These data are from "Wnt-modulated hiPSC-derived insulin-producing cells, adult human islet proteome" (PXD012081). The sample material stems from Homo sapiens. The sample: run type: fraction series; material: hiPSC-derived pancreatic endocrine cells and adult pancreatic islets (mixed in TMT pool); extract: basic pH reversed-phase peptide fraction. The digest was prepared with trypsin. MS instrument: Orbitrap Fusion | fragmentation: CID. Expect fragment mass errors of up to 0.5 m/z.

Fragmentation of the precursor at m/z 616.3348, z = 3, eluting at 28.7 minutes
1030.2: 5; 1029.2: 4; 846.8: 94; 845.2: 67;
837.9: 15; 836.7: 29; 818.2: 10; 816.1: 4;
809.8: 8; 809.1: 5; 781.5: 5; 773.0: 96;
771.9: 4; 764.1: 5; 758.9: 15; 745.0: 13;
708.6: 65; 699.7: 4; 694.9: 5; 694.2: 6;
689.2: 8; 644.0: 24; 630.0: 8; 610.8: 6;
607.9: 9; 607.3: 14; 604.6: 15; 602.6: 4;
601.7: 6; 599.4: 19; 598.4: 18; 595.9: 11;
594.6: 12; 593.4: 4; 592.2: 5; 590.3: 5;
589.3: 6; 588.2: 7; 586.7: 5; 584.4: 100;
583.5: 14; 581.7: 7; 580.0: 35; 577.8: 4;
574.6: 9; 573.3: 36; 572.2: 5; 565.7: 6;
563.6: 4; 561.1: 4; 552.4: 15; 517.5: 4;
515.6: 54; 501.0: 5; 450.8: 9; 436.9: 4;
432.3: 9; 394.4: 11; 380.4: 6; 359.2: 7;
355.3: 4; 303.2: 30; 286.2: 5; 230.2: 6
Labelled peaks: 303.2 (y2); 432.3 (y3); 689.2 (y5); 818.2 (y6); 745.0 (y10^2+); 359.2 (b1); 394.4 (b3^2+); 450.8 (b4^2+); 515.6 (b5^2+); 580.0 (b6^2+); 644.0 (b7^2+); 708.6 (b8^2+); 773.0 (b9^2+); 286.2 (y2-NH3)
Possible sequences: {"[+229.1629]-EAK[+229.1629]IEEQEEQR": 0.99}
Chemical formula: C72[13C]8H133N19[15N]2O28; Monoisotopic mass: 1845.9838 Da; Precursor mass error: -0.7 ppm; Intensity explained: 36%; Bond coverage: 8 of 10; Organism: Homo sapiens; Observed mass: 1845.983 Da; Residues whose order the peaks leave open: A2-K3, Q10-R11